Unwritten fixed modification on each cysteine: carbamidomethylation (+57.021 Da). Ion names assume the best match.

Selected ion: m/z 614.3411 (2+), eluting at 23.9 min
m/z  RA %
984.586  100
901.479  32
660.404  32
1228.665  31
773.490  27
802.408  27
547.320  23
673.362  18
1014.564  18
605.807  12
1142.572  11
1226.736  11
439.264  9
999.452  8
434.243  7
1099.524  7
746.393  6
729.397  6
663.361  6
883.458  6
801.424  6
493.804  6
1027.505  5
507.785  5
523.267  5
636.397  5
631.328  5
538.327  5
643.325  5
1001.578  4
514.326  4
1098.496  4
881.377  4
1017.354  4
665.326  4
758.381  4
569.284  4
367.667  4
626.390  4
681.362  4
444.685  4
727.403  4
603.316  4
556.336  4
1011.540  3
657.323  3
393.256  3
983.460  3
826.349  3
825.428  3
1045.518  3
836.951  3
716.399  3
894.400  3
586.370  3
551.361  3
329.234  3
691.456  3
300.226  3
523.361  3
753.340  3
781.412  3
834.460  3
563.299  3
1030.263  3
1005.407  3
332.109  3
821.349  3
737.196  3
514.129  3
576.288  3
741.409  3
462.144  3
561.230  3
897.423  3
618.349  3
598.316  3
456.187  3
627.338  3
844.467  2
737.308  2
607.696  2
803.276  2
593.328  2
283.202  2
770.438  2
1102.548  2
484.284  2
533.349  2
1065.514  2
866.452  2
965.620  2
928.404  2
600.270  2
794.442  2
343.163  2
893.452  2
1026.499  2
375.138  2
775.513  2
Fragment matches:
434.243 → y4
484.284 → y9-NH3++
547.320 → y5
660.404 → y6
681.362 → b6
773.490 → y7
794.442 → b7
984.586 → y9
Putative peptide: ENPNLLLTASR
ID confidence: confident, 98%
Molecular formula: C52H90N16O18 | Calculated monoisotopic mass: 1226.6619 Da | Mass error: +4.7 ppm | Intensity explained: 30% | Cleavages seen: 5 of 10 | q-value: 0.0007 | Neutral mass: 1226.668 Da | Residues whose order the peaks leave open: E1-N2, P3-N4, T8-R11

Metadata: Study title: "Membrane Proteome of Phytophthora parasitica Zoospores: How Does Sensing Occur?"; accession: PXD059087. In terms of species, the sample is from Phytophthora nicotianae. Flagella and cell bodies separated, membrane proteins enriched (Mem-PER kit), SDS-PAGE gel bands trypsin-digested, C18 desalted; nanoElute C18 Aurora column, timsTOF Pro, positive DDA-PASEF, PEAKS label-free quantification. Conditions of this sample: material: zoospore flagella membrane fraction; time: zoospore stage; medium: V8 liquid medium, then 2% water agar for 7 days, zoospores released in water; extract: membrane-enriched (Mem-PER), SDS-PAGE gel band in-gel tryptic digest. Peptides were generated by digestion with trypsin. The measurements were made on timsTOF Pro.